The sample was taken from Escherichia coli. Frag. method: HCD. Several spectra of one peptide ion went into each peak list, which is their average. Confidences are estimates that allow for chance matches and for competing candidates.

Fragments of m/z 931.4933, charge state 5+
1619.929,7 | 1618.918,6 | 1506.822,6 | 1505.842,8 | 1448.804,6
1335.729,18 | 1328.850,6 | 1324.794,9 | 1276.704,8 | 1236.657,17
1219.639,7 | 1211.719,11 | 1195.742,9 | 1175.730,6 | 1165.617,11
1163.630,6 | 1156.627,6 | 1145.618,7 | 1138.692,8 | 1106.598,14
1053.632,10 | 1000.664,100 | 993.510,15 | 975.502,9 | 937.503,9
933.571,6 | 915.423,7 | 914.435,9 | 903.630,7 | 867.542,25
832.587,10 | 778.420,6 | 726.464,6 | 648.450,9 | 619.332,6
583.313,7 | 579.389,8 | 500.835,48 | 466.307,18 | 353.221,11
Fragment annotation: y8 = 867.542, y12 = 1211.719, y13 = 1324.794
Likeliest peptide: FVMPGAALN(+0.98)EDEFRQLEEQVLEIESGAILVISGSLPPGVKLEK (60%) or something else (40%)